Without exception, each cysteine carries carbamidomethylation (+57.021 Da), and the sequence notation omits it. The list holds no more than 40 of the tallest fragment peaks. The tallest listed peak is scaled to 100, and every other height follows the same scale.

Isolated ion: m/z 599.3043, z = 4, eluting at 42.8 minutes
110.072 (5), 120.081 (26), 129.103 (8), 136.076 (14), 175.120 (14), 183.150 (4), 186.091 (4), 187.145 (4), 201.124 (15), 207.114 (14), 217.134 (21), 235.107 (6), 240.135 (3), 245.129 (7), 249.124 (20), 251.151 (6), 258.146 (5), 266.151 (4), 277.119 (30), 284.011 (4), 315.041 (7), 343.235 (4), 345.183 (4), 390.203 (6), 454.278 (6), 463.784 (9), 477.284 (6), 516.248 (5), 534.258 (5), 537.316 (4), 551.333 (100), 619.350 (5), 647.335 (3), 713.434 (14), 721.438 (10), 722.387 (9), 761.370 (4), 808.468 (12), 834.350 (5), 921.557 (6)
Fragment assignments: y1 +R = 175.120 | y7 = 713.434 | y9^2 +GR = 463.784 | y14^2 = 722.387 | b2 +AY = 235.107 | b9-H2O = 834.350 | a2 = 207.114 | int SGI-H2O = 240.135 | int SGI = 258.146 | imm(F) = 120.081 | imm(Y) = 136.076
Interpretation: AYETMAGAGVPFSAN[+0.9840]GRPLASGIR (prob. 0.60); else something unlisted (prob. 0.40)
Neutral mass: 2393.188 Da

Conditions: Material from Homo sapiens was analysed. The digestion used trypsin. Method used for fragmentation: HCD.